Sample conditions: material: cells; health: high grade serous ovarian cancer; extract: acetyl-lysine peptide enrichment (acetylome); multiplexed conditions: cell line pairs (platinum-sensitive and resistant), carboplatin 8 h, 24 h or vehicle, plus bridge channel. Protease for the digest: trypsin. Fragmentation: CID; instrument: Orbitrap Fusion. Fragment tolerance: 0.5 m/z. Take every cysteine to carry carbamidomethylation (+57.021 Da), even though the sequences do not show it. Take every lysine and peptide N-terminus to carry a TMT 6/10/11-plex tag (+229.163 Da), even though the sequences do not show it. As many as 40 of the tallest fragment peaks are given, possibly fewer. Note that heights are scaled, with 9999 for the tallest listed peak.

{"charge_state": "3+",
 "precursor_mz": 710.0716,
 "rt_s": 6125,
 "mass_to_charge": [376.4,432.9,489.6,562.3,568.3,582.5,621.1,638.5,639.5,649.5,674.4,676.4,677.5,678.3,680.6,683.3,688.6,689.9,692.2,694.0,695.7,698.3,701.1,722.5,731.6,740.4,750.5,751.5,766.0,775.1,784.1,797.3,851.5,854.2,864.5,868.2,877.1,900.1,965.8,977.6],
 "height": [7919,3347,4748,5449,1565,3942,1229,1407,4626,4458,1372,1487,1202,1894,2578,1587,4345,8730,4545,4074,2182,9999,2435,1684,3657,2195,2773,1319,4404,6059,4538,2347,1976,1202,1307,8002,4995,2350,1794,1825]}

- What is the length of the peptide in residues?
  It contains 14 residues.

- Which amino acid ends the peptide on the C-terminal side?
  K = lysine.

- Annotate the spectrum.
  376.4 (y(1)) | 562.3 (y(2)) | 877.1 (b(13)++) | 489.6 (b(7)++) | 639.5 (b(9)++) | 784.1 (b(12)++) | 649.5 (y(3)) | 582.5 (b(8)++) | 432.9 (b(6)++) | 750.5 (y(4)) | 740.4 (b(11)++) | 851.5 (y(5)) | 977.6 (b(7)) | 965.8 (y(6)) | 638.5 (b(4)) | 864.5 (b(6))

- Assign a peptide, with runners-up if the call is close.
  1. EHAAIILWNTTSWK, almost certain, 99%

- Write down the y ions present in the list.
  y1, y2, y3, y4, y5 and y6.

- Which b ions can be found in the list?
  b4, b6, b7, b8, b9, b11, b12 and b13.